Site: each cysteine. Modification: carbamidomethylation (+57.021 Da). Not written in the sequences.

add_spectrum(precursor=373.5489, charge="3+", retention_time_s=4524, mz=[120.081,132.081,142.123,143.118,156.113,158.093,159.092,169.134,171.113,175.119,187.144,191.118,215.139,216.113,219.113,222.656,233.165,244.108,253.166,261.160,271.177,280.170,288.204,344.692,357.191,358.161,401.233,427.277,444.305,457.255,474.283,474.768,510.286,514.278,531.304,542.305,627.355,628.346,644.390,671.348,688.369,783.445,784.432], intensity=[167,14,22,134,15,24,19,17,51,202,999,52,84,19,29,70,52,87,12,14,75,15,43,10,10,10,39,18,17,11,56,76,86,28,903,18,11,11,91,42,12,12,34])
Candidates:
1. VAFLEDLRR [0.98]
Modified residues: none
Formula: C50H83N15O14
Calculated monoisotopic mass: 1117.6244 Da
Precursor mass error: +0.4 ppm
Bonds covered: 7 of 8
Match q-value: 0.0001
Measured neutral mass: 1117.625 Da
Interpreted peaks: 120.081 -> immonium F | 143.118 -> a2 | 158.093 -> y1-17 | 171.113 -> b2 | 175.119 -> y1 | 222.656 -> y3^2 | 280.170 -> y4^2 | 344.692 -> y5^2 | 358.161 -> internal-LED | 401.233 -> y6^2 | 427.277 -> y3-17 | 444.305 -> y3 | 474.768 -> y7^2 | 510.286 -> y8^2 | 671.348 -> y5-17 | 688.369 -> y5 | 783.445 -> y6-18 | 784.432 -> y6-17

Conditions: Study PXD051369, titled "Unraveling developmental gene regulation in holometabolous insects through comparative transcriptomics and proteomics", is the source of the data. The analysed material came from Bombyx mori. The sample: material: whole animal; time: egg, freshly laid (white); stage: egg. Enzymatic digestion was performed using trypsin. Spectra were recorded on Orbitrap Exploris 480 using HCD fragmentation.